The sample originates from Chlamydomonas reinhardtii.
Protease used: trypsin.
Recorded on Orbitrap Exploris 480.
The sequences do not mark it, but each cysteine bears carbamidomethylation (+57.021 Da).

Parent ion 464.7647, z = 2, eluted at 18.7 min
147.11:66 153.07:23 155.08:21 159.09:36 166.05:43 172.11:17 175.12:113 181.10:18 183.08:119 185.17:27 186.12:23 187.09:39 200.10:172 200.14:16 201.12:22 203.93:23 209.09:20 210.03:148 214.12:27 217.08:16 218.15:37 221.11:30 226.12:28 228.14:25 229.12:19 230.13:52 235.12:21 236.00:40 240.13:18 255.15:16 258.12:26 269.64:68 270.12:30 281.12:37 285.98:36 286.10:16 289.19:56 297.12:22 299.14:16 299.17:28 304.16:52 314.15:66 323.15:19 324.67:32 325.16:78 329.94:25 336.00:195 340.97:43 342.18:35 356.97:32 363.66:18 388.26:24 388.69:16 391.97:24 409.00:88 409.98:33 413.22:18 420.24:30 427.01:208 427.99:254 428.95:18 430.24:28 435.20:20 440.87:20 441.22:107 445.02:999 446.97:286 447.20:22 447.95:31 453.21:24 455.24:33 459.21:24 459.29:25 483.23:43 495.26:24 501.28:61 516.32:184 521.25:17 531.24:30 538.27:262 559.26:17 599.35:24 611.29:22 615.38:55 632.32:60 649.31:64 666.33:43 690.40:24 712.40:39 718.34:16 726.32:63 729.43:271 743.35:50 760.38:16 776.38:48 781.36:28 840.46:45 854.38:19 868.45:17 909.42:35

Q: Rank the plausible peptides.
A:
1. AQNVGAVAAK | near certain, 99%

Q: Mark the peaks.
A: y1 = 147.11; y2 = 218.15; y3 = 289.19; y4 = 388.26; y5 = 459.29; y6 = 516.32; y7 = 615.38; y8 = 729.43; b2 = 200.10; b3 = 314.15; b4 = 413.22; y2-18 = 200.14; y2-17 = 201.12; y8-17 = 712.40; y9-17 = 840.46; b2-17 = 183.08; b3-17 = 297.12; b5-17 = 453.21; a2 = 172.11; internal VGA = 228.14; internal GAVA = 299.17; internal QNV = 342.18

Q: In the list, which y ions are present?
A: y1, y2, y3, y4, y5, y6, y7 and y8.